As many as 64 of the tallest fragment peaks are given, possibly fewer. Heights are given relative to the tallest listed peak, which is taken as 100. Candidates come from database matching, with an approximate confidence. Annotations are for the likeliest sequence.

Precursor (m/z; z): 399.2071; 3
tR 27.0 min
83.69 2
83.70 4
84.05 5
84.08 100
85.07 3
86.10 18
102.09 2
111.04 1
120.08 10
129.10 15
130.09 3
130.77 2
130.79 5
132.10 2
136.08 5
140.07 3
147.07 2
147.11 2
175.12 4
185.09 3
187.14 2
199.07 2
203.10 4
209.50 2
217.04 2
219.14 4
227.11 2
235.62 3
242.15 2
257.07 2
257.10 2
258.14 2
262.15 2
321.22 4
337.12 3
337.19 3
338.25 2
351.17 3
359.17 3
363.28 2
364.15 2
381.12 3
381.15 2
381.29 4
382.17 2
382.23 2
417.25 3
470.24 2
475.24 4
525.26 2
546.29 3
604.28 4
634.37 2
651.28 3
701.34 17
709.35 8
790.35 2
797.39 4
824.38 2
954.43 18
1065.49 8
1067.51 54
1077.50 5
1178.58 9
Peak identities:
84.08  immonium K-NH3
1067.51  y8+
86.10  immonium L/I
709.35  y5+
136.08  immonium Y
84.05  immonium E-H2O
235.62  b4-NH3++
417.25  y3+
546.29  y4+
359.17  int SRD
824.38  y6+
132.10  y1+
470.24  b4-NH3+
525.26  y8-H2O++
Plausible peptides:
- KSRDYEREI: 0.99
Formula: C50H82N16O18
Mass error: +0.1 ppm
Bonds covered: 6 of 8
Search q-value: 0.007
From protein: Lymphoid-specific helicase (HELLS, Q9NRZ9)
Residues whose order the peaks leave open: S2-R3, R7-E8

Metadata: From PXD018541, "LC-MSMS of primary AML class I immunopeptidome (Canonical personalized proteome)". The sample was prepared from Homo sapiens. Recorded for this sample: material: leukemic blasts; clinical group: acute myeloid leukemia; extract: MHC class I peptides. Peptides analyzed as is, no protease digest. Run on Q Exactive HF.